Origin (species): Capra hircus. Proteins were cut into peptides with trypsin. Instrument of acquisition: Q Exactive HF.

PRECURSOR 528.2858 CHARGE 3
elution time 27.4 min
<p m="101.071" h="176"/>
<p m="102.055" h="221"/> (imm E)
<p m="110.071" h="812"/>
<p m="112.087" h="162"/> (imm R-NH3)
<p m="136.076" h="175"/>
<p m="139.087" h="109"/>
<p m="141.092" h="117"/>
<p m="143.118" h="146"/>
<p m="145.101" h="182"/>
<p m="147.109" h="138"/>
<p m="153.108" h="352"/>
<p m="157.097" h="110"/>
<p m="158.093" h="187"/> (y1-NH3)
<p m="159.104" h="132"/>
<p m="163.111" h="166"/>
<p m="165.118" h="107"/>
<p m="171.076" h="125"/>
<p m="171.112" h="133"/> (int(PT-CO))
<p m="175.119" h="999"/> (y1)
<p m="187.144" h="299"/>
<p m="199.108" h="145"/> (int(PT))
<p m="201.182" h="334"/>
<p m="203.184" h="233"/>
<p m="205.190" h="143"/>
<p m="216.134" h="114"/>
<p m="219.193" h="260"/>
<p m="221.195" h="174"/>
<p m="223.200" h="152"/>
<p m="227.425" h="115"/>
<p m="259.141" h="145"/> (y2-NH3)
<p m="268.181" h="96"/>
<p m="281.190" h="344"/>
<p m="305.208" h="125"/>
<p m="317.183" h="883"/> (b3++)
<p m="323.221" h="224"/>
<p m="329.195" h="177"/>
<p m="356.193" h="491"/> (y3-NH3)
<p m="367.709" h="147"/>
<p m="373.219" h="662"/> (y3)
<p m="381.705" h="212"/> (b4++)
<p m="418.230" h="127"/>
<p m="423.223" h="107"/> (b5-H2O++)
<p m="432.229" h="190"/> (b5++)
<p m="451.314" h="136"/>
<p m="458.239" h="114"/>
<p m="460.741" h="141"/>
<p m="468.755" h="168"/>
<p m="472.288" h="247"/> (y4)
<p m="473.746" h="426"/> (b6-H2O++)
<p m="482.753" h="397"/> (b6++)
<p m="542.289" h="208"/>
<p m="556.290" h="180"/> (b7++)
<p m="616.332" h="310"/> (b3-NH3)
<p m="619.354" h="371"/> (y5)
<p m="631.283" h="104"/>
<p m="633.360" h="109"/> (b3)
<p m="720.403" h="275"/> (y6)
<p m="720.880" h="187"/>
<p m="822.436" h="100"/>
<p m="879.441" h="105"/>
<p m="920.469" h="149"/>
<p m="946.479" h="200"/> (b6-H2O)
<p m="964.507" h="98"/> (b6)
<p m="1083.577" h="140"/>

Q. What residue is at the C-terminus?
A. Arginine (R).

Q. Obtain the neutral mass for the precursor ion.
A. The calculation (m/z − 1.00728) × 3 returns 1581.836 Da.

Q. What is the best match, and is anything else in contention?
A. [iTRAQ8plex]-RGN[Deamidated]ETTFVPTR
Certainty: 0.98
Lower-ranked matches: none

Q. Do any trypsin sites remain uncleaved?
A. It contains 1, located after R1.

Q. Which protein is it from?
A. Myosin-11 (MYH11, A0A452E5B5), residues 1930 to 1940.